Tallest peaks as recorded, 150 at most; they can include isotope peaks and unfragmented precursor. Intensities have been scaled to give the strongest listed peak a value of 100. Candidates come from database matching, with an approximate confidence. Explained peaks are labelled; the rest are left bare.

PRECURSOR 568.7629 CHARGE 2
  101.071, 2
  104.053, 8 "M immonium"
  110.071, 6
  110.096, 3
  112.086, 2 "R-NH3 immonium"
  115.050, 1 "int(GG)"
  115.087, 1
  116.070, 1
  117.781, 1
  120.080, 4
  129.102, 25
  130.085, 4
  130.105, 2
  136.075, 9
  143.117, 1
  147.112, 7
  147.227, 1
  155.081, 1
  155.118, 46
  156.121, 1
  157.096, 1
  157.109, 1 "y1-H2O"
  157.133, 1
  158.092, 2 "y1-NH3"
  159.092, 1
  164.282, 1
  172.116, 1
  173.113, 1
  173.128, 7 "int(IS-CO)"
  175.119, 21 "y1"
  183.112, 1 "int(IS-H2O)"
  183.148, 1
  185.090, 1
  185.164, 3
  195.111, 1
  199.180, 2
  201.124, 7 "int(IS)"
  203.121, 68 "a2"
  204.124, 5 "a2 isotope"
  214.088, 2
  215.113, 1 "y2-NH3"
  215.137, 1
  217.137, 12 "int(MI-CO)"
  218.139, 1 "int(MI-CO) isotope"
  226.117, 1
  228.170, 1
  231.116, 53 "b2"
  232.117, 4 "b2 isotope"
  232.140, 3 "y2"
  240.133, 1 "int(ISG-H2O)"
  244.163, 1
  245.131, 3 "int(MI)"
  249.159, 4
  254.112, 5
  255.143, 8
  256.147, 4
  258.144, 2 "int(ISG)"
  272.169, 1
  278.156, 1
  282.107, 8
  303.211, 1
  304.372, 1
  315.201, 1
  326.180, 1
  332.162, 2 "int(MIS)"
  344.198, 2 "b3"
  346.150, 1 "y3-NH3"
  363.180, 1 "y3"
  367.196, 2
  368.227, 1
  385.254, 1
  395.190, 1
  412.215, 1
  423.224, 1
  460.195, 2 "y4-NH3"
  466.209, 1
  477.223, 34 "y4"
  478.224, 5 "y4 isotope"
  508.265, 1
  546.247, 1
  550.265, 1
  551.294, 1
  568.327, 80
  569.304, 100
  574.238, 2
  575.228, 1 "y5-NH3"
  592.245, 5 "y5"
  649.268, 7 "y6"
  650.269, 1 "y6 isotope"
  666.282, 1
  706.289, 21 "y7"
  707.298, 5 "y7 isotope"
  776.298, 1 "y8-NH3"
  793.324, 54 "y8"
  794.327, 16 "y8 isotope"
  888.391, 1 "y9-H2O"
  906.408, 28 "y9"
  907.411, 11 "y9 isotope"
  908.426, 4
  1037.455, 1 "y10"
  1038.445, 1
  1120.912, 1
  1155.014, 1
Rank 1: VMISGGN(deam)NMGR (high)
Mods: deamidation on N7
Elemental formula: C44H77N15O16S2
Mass error: -0.1 ppm
Bond coverage: 10 of 10
Precursor neutral mass: 1135.511 Da
Residues whose order the peaks leave open: none

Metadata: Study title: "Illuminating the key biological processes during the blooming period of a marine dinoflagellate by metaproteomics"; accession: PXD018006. In terms of species, the sample is from Prorocentrum donghaiense. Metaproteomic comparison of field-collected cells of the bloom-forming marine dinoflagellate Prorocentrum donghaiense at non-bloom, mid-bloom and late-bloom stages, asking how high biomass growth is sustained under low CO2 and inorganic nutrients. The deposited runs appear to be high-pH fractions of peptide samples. Sample conditions: material: cells (field phytoplankton); setting: coastal sea, dinoflagellate bloom area; extract: tryptic peptides, high-pH reversed-phase fraction. Digestion was done with trypsin. Mass spectrometer: Q Exactive HF. Fragmentation method: HCD.